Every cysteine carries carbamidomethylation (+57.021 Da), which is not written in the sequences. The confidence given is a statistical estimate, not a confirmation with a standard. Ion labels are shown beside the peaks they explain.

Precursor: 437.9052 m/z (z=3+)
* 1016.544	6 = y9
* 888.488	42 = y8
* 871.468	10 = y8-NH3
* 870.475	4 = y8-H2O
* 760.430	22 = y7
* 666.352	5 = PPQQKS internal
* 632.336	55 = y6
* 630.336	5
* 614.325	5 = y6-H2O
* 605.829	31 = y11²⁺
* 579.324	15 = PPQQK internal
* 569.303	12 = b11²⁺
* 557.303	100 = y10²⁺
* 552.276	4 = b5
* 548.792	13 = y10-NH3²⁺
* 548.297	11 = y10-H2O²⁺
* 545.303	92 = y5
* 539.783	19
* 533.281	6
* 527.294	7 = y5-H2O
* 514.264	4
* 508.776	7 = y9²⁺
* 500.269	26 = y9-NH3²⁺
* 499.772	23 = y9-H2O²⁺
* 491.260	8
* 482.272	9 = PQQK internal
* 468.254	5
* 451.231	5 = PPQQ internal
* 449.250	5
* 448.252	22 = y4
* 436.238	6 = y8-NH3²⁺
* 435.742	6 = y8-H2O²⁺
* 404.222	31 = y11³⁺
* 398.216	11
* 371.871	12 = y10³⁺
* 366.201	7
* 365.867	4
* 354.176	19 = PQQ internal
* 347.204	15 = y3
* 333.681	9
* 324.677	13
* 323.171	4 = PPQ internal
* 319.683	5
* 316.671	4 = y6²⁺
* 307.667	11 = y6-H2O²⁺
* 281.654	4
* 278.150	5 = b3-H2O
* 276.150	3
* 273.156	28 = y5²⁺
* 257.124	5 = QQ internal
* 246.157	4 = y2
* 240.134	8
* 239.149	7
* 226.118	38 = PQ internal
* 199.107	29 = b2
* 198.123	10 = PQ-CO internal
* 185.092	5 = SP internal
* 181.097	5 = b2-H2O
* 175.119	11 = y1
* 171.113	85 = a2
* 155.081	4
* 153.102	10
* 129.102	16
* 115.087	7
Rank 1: TPPQQKSPTTAR
Confidence: very high
Chemical formula: C55H94N18O19 | Theoretical neutral mass: 1310.6943 Da | Precursor error: -0.4 ppm | Share of listed intensity explained: 84%

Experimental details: The sample: run type: standard. MS/MS fragmentation: HCD. The sample consists of synthetic peptides.